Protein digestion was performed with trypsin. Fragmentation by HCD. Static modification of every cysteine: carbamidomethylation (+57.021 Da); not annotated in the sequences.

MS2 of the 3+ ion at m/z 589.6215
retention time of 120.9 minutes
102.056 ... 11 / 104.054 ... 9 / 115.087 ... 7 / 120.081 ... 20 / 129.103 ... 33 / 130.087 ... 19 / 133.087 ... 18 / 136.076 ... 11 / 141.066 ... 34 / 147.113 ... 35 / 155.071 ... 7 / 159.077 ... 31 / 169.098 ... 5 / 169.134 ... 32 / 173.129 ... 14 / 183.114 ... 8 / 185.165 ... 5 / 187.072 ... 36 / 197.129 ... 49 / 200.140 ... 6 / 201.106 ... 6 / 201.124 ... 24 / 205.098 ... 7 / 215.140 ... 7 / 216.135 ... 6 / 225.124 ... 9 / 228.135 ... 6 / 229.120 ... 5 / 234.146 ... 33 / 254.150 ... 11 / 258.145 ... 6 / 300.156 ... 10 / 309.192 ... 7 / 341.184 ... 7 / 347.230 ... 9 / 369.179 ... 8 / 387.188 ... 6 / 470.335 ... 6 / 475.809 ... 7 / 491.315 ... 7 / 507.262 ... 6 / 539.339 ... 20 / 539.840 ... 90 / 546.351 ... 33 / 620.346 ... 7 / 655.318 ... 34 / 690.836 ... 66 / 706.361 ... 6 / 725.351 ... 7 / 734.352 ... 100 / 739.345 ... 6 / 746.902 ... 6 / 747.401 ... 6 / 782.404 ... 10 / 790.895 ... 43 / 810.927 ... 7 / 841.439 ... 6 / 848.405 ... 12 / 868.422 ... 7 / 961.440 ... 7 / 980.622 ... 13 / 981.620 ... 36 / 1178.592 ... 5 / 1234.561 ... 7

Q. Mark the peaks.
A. 147.11 [y1 +K]; 234.15 [y2 +S]; 347.23 [y3 +L]; 507.26 [y4 +C]; 620.35 [y5 +L]; 1178.59 [y10]; 655.32 [y11 2+ +M]; 690.84 [y12 2+ +A]; 734.35 [y13 2+ +S]; 790.90 [y14 2+ +L]; 848.41 [y15 2+ +D]; 187.07 [b2 +AD]; 300.16 [b3 +L]; 387.19 [b4 +S]; 129.10 [y1-H2O]; 130.09 [y1-NH3]; 216.14 [y2-H2O]; 725.35 [y13-H2O 2+]; 369.18 [b4-H2O]; 159.08 [a2]; 173.13 [internal LS-CO]; 183.11 [internal LS-H2O]; 201.12 [internal LS]; 229.12 [internal DL]; 102.06 [imm. E]; 104.05 [imm. M]

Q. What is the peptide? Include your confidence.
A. ADLSAMSAERDLCLSK, 99%

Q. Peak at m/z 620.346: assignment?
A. The peak at m/z 620.346 belongs to y5, i.e. the last 5 residues (LCLSK), charge 1+.

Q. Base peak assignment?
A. That's y13 2+ at m/z 734.352, in other words the last 13 residues (SAMSAERDLCLSK), charge 2+.